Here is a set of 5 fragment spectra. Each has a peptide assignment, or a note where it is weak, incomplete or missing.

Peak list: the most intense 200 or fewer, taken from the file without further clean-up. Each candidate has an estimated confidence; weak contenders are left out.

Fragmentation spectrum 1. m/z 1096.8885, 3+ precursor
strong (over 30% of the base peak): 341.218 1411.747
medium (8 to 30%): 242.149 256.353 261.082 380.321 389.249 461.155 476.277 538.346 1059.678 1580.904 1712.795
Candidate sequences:
1. VIQLTSSIIDSEESDLFGYMQTNLKITDK (60%)
2. another sequence or form (40%)
Neutral mass: 3287.644 Da
What each peak is: 476.277 [y4], 1411.747 [y12], 341.218 [b3], 242.149 [internal IQ]

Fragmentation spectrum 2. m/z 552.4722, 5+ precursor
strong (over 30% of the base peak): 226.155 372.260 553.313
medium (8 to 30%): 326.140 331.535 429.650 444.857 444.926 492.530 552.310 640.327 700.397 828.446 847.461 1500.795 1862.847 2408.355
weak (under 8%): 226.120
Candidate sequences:
1. YGTPFDKEPVHGIC[Carbamidomethyl]FYFNDVPKK (60%)
2. another sequence or form (40%)
Neutral mass: 2757.325 Da
What each peak is: 372.260 [y3], 700.397 [y6], 847.461 [y7], 226.155 [internal PK]

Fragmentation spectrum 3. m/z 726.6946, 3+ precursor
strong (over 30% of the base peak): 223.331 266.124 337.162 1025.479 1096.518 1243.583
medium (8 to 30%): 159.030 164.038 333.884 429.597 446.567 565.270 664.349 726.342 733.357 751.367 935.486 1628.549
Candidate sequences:
1. GAHAEVVSIAFAGGGQHQDAGAK (90%)
Molecular formula: C93H144N30O31 | Precursor error: +0.3 ppm | Neutral mass: 2177.062 Da
What each peak is: 1025.479 [y11], 1096.518 [y12], 1243.583 [y13], 266.124 [b3], 337.162 [b4], 565.270 [b6], 664.349 [b7], 751.367 [b8], 935.486 [b10], 733.357 [b8-H2O]

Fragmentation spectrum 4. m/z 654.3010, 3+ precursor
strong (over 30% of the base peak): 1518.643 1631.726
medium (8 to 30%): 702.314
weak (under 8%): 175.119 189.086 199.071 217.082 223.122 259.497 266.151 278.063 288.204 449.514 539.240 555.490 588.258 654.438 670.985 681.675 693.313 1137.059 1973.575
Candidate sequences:
1. ESLLDEVYRMGEGFC[Carbamidomethyl]R (90%)
Molecular formula: C83H129N23O28S2 | Precursor error: -0.4 ppm | Neutral mass: 1959.881 Da
What each peak is: 175.119 [y1], 539.240 [y4], 588.258 [y9^2+], 702.314 [y11^2+], 1518.643 [y12], 1631.726 [y13], 217.082 [b2], 693.313 [y11-H2O^2+], 199.071 [b2-H2O], 189.086 [a2]

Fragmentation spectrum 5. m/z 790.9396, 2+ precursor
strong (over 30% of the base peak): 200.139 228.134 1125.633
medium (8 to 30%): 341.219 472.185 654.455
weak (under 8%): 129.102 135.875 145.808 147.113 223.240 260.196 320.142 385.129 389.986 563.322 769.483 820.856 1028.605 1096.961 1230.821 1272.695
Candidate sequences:
1. NILDPGMADPIALIK (99%)
Molecular formula: C71H121N17O21S | Precursor error: +0.2 ppm | Neutral mass: 1579.865 Da
What each peak is: 147.113 [y1], 260.196 [y2], 654.455 [y6], 769.483 [y7], 1125.633 [y11], 563.322 [y11^2+], 228.134 [b2], 341.219 [b3], 129.102 [y1-H2O], 200.139 [a2], 472.185 [internal PGMAD]

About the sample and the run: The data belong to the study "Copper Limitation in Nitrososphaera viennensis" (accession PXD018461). Organism: Nitrososphaera viennensis EN76. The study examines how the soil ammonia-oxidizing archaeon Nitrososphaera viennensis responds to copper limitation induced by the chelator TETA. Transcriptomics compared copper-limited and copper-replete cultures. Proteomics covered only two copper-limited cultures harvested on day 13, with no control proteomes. The digest was prepared with trypsin. Spectrometer: Q Exactive Plus. These are deconvoluted peaks, so an ion of higher charge, the precursor included, can appear at its 1+ m/z.